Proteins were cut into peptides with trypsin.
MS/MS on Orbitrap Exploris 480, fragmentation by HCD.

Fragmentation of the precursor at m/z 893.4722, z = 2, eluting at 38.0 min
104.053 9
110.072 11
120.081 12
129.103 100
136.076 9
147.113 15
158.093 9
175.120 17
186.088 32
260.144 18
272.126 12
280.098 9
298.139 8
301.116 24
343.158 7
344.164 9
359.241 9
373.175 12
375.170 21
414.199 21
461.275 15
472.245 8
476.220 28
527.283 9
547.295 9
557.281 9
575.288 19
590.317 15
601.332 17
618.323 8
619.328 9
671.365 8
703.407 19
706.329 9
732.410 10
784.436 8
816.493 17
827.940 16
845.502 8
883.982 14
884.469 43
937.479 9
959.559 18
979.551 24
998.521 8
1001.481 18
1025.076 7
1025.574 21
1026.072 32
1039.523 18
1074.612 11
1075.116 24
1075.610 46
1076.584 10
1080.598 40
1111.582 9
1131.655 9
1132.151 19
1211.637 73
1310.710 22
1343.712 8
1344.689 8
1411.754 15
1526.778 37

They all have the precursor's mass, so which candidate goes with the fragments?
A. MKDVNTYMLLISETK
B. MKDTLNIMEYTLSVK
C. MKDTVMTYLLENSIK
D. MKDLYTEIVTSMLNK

The answer is MKDTVMTYLLENSIK, option C.

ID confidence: 0.90
Fragment matches:
M immonium: 104.053
y1-H2O: 129.103
Y immonium: 136.076
y1: 147.113
b2: 260.144
b3: 375.170
y4: 461.275
b4: 476.220
a5: 547.295
b5-H2O: 557.281
b5: 575.288
y5: 590.317
y6: 703.407
b6: 706.329
y7: 816.493
y14++: 827.940
y8: 979.551
y9: 1080.598
y10: 1211.637
y11: 1310.710
y12: 1411.754
y13: 1526.778